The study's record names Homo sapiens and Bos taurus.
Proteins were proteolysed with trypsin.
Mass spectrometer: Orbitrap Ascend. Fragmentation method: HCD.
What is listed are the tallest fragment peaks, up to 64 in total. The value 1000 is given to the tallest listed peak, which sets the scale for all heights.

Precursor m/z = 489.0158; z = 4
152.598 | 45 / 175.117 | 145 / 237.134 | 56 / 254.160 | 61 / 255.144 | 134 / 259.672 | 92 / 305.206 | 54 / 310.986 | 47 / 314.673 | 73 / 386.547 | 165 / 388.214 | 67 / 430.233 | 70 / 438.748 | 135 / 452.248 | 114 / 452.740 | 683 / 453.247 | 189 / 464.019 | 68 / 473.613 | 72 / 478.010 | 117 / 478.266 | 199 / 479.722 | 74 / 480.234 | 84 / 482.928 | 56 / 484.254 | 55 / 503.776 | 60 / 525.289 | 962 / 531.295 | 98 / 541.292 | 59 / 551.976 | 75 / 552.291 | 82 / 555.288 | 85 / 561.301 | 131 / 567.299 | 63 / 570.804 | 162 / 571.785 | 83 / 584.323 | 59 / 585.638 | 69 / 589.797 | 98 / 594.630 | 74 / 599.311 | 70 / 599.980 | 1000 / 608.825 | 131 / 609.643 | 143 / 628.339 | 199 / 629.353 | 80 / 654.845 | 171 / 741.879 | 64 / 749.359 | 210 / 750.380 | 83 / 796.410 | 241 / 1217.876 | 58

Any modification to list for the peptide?
Yes, a TMTpro tag on the N-terminus.

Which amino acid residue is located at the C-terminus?
R (arginine).

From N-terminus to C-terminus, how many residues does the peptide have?
Number of residues: 15.

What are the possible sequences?
- (+304.21)-GRQEEPRPAPTGTPR 99%

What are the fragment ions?
175.117 y1, 254.160 y2-H2O, 255.144 y2-NH3, 259.672 b2 2+, 314.673 y6 2+, 386.547 b7 3+, 388.214 b4 2+, 430.233 y4, 452.740 b5 2+, 525.289 y10 2+, 531.295 y5, 561.301 b13 3+, 570.804 b7-NH3 2+, 628.339 y6, 629.353 b3-NH3, 654.845 b9-NH3 2+, 796.410 y14 2+

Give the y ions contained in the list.
y1, y4, y5, y6, y10 and y14.

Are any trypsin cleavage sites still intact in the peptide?
Missed cleavages: 1; C-terminal to R2.

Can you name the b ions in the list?
b2, b4, b5, b7 and b13.